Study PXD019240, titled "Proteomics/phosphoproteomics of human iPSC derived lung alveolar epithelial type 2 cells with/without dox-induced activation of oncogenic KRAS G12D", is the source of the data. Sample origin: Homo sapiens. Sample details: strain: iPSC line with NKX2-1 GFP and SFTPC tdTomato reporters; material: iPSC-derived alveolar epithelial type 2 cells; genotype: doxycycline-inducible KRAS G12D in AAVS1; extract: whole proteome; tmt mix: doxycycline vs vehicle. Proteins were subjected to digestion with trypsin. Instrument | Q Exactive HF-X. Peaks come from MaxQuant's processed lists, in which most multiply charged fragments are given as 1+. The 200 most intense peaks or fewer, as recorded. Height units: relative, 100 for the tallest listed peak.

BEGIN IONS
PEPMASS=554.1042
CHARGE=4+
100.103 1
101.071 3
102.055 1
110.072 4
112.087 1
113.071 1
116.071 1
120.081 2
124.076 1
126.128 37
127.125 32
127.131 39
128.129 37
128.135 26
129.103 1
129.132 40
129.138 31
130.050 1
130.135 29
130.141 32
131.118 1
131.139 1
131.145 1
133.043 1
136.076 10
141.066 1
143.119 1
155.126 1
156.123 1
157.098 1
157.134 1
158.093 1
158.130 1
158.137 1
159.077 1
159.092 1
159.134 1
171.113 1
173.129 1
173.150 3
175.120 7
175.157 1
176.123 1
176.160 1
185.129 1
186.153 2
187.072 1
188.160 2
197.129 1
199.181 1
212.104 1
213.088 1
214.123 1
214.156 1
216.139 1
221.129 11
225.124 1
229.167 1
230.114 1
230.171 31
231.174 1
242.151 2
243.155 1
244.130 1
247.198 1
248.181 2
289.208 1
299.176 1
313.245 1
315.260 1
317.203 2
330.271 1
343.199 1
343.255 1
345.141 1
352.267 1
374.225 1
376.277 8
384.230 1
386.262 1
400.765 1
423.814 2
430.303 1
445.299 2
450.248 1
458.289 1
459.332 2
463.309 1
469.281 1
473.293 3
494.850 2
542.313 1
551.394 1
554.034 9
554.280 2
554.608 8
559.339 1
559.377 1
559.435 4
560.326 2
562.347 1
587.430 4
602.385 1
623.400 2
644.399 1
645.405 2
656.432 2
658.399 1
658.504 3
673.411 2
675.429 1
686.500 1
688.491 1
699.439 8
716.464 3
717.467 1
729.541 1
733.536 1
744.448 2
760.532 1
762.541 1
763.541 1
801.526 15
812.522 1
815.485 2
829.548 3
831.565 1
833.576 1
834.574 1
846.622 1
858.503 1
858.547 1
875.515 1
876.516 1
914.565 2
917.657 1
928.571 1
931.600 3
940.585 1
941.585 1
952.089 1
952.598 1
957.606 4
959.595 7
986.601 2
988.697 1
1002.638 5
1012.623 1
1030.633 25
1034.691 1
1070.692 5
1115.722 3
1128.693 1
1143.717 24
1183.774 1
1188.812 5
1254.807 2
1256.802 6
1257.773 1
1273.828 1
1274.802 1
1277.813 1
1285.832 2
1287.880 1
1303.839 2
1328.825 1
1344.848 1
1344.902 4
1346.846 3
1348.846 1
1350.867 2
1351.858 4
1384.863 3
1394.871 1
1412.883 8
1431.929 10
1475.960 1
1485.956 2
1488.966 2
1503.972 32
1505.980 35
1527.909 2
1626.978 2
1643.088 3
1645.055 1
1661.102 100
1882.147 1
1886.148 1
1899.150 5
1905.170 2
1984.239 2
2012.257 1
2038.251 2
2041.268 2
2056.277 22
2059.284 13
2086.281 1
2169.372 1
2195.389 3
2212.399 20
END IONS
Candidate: (+229.16)-K(+229.16)VN(+0.98)GTAIIQLPSK(+229.16)R, probability 99%
Calculated monoisotopic mass: 2212.3876 Da; Bond coverage: 11 of 13; Protein match: Large ribosomal subunit protein uL2m (MRPL2, Q5T653); Position in protein: 219-232; Taxon: Homo sapiens; Order not shown by the fragments: P11-K13
Fragment matches:
129.13  tag reporter
127.13  tag reporter
128.13  tag reporter
126.13  tag reporter
127.13  tag reporter
130.14  tag reporter
129.14  tag reporter
230.17  cleaved tag
130.14  tag reporter
128.14  tag reporter
1030.63  b6
1143.72  b7
801.53  b3
1412.88  y11
699.44  y4-NH3
175.12  y1
959.60  b5
1256.80  b8
1070.69  y7
1002.64  a6
559.44  a1
957.61  y6
587.43  b1
658.50  a2
1115.72  a7
716.46  y4
101.07  imm Q
1384.86  b9
931.60  a5
829.55  y5
1626.98  y13
1254.81  y9
1527.91  y12
231.17  cleaved tag iso1
858.55  b4
686.50  b2
602.39  y3-NH3
1012.62  b6-H2O
1183.77  y8
941.59  b5-H2O
131.14  tag reporter
717.47  y4 iso1
940.59  y6-NH3
158.09  y1-NH3
112.09  imm R-NH3
212.10  int GTA-H2O
812.52  y5-NH3
131.15  tag reporter
345.14  int N(+0.98)GTA
343.20  int GTAI
230.11  int GTA
1394.87  y11-H2O
176.12  y1 iso1